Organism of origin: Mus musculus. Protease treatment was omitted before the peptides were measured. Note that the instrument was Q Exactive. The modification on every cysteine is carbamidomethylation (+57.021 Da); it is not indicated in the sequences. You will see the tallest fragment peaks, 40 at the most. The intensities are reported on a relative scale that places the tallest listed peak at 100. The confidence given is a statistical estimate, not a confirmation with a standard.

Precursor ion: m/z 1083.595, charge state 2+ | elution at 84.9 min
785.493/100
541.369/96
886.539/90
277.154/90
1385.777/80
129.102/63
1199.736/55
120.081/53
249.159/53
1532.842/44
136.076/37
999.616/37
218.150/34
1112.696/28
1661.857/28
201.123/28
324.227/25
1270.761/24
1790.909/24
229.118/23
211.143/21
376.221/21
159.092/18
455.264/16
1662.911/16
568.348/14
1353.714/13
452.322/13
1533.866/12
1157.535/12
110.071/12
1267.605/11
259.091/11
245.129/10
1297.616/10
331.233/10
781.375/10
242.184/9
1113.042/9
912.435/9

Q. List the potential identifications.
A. LYVEEFDASLLTPFPLLKA (confident, 99%)

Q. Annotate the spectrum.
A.
m/z 120.08: imm F
m/z 136.08: imm Y
m/z 201.12: y2-NH3
m/z 211.14: internal-PL
m/z 218.15: y2
m/z 229.12: internal-VE
m/z 242.18: internal-LK
m/z 245.13: internal-PF
m/z 249.16: a2
m/z 259.09: internal-EE
m/z 277.15: b2
m/z 324.23: internal-PLL
m/z 331.23: y3
m/z 376.22: b3
m/z 452.32: internal-PLLK
m/z 455.26: internal-PFPL
m/z 541.37: y5
m/z 568.35: internal-PFPLL
m/z 781.38: b6
m/z 785.49: y7
m/z 886.54: y8
m/z 999.62: y9
m/z 1112.70: y10
m/z 1199.74: y11
m/z 1270.76: y12
m/z 1385.78: y13
m/z 1532.84: y14

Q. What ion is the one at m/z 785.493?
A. m/z 785.493 represents y7, namely the last 7 residues (PFPLLKA), charge 1+.